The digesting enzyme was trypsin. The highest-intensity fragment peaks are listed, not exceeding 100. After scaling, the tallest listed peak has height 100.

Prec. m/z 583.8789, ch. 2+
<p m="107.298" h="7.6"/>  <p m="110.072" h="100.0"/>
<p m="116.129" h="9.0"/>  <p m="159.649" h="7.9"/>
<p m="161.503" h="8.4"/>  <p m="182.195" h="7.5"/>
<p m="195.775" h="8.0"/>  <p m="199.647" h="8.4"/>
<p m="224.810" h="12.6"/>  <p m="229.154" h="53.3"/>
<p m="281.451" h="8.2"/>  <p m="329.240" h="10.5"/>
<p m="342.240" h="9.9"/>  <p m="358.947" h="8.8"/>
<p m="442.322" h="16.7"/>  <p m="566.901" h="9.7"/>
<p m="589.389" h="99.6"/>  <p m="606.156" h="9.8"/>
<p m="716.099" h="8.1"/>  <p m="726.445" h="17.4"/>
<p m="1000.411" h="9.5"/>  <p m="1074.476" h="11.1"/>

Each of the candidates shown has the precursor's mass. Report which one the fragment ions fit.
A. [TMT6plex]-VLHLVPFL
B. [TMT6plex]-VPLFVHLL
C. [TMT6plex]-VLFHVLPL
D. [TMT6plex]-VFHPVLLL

Answer C: [TMT6plex]-VLFHVLPL. Matches (b and y ions) = 2 for A, 1 for B, 6 for C and 1 for D.

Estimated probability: 99%
Annotation: 110.072 [imm H] | 229.154 [y2] | 329.240 [b1] | 342.240 [y3] | 442.322 [b2] | 589.389 [b3] | 726.445 [b4]